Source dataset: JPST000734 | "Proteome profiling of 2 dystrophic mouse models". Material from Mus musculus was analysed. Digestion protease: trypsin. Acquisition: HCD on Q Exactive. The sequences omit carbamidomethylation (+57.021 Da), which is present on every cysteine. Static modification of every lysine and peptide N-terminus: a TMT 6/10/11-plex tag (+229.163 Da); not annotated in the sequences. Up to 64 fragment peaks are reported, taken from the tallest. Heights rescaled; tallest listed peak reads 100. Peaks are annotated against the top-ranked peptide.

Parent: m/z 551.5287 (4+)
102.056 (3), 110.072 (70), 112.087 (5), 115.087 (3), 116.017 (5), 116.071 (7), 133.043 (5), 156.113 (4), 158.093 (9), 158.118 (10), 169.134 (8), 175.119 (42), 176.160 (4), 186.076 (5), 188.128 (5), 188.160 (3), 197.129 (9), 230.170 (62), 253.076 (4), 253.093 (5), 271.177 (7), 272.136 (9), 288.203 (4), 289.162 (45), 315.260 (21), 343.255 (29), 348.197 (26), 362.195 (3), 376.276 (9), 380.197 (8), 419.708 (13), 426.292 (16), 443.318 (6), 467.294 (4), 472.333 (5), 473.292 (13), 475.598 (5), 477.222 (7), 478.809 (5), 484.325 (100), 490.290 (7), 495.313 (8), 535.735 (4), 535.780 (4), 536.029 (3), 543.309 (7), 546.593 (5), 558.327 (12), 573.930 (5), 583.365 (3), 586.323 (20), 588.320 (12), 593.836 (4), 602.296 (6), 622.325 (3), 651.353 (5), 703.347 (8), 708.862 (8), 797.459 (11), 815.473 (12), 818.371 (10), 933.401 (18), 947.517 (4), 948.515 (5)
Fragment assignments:
175.119 → y1
288.203 → y2
484.325 → y4
478.809 → y6²⁺
593.836 → y8²⁺
651.353 → y9²⁺
708.862 → y10²⁺
343.255 → b1
490.290 → b2
573.930 → b10³⁺
158.093 → y1-NH3
271.177 → y2-NH3
467.294 → y4-NH3
426.292 → b2-CH4SO
586.323 → b3-CH4SO
315.260 → a1
622.325 → a3
169.134 → int. PV-CO
197.129 → int. PV
253.093 → int. HD
473.292 → int. DK
588.320 → int. DDK
703.347 → int. DDDK
110.072 → imm. H
112.087 → imm. R-NH3
133.043 → imm. C(cam)
230.170 → cleaved tag
Putative peptide: IM[Oxidation]CHDDDDKDPVLR
Posterior probability: 0.99
Mods: oxidation on M2; Elemental formula: C86[13C]8H153N23[15N]2O31S2; Error: +1.9 ppm; Intensity explained: 62%; Bond coverage: 9 of 13; From protein: DENN domain-containing protein 5A (Dennd5a, Q6PAL8); Protein's organism: Mus musculus; Precursor neutral mass: 2202.086 Da; Residues the ladder does not order: C3-H4, K9-D10, P11-V12